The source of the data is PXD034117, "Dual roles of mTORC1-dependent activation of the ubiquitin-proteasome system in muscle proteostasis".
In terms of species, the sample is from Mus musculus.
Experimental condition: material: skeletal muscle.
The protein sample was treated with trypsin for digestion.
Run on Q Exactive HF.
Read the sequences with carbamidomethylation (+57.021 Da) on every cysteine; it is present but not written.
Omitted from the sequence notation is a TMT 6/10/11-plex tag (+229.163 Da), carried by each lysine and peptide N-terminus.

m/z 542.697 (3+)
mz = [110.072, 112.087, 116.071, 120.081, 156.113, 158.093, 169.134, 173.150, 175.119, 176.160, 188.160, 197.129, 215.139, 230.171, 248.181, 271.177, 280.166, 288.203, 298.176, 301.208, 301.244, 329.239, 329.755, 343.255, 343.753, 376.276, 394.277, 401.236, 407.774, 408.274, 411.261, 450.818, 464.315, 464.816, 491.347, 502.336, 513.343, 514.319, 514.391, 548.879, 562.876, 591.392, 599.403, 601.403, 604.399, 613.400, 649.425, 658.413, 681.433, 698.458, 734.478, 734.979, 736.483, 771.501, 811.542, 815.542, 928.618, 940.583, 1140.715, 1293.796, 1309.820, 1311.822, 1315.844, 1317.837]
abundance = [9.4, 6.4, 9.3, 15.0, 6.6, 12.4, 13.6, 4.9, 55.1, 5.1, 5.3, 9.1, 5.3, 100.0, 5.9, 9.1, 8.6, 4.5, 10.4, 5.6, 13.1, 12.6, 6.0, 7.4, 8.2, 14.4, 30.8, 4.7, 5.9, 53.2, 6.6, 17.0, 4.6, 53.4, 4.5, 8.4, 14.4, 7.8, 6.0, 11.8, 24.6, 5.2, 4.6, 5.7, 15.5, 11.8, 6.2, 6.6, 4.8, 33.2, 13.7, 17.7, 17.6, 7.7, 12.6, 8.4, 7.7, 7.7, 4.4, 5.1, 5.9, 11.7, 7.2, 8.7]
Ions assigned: 175.119: y1 +R, 288.203: y2 +L, 502.336: y4 +TL, 601.403: y5 +V, 301.208: y5^2+, 698.458: y6 +P, 811.542: y7 +L, 940.583: y8 +E, 649.425: y9^2+ +K, 329.239: b1 +V, 343.753: b2^2+ +K, 815.542: b3 +E, 408.274: b3^2+, 928.618: b4 +L, 464.816: b4^2+, 513.343: b5^2+ +P, 562.876: b6^2+ +V, 613.400: b7^2+ +T, 158.093: y1-NH3, 271.177: y2-NH3, 681.433: y6-NH3, 604.399: b7-H2O^2+, 301.244: a1, 169.134: int(PV-CO), 197.129: int(PV), 215.139: int(TL), 280.166: int(PVT-H2O), 298.176: int(PVT), 411.261: int(LPVT), 112.087: Imm-R-NH3, 230.171: cleaved tag
Assignment: VKELPVTLLR
Probability correct: 99%
PTMs: only the fixed ones | Elemental formula: C70[13C]8H138N16[15N]2O18 | Cleavages seen: 9 of 9 | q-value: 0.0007 | Source protein: Obscurin (Obscn, A2AAJ9) | Location: 2717-2726 | Protein's organism: Mus musculus | Order not fixed by the main ion series: none